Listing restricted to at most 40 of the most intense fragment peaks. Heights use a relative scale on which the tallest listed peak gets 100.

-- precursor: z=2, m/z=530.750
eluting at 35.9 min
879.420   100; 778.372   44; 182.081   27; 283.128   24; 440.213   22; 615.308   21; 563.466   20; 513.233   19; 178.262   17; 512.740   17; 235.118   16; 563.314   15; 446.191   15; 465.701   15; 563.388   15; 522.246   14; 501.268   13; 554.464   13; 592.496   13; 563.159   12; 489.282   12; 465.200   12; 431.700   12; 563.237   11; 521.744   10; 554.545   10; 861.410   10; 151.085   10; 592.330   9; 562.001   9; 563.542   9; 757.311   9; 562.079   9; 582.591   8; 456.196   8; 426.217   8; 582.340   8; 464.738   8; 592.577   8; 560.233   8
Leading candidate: GSDKINYTY, confident
Modifications: none | Elemental formula: C47H69N11O17 | Matched intensity: 48% | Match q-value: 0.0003 | Organism: Homo sapiens
Ion assignments: 182.081 y1 | 283.128 y2 | 446.191 y3 | 560.233 y4 | 501.268 b5 | 615.308 b6 | 778.372 b7 | 879.420 b8 | 440.213 b8++ | 861.410 b8-H2O | 431.700 b8-NH3++ | 521.744 precursor-H2O++

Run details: Sample: Homo sapiens. Sample conditions: material: brain tumor tissue; clinical group: medulloblastoma; extract: HLA class I immunoprecipitation (W6/32). Keep in mind that nobody digested this sample with a protease before measuring it. The spectra come from Orbitrap Fusion Lumos, and fragmentation was by CID.